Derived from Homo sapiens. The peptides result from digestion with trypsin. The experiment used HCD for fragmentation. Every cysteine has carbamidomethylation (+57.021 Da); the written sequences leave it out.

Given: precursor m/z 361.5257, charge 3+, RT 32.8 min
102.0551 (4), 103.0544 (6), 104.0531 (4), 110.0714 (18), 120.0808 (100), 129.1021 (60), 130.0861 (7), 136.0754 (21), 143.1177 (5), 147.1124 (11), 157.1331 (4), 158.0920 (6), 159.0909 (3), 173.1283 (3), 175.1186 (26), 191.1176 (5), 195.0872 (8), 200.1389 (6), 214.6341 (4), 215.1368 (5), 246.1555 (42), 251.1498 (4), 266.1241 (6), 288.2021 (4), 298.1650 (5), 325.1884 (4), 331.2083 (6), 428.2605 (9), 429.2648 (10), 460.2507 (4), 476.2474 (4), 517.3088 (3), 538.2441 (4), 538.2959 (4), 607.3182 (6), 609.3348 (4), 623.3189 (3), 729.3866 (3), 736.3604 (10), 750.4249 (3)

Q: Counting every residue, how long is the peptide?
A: The peptide has 9 residues.

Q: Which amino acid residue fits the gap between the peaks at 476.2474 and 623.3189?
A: Peak-to-peak difference 147.0715; matches phenylalanine (F), residue mass 147.0684.

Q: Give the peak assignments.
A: 102.06 (immonium E); 120.08 (immonium F); 158.09 (y1-NH3+); 175.12 (y1+); 191.12 (a2+); 200.14 (internal AK); 246.16 (y2+); 460.25 (y4+); 476.25 (b4+); 607.32 (y5+); 623.32 (b5+); 736.36 (y6+)

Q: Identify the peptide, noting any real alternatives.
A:
  FAKEFVDAR (0.99)

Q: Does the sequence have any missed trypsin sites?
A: 1; cleavage was missed after K3.

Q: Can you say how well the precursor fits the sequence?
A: Error in ppm: -0.3 (calculated m/z 361.5258).

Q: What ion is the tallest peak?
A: m/z 120.0808: immonium F, the immonium ion of phenylalanine.

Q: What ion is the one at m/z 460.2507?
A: The signal at m/z 460.2507 is annotated y4+: the last 4 residues (VDAR), charge 1+.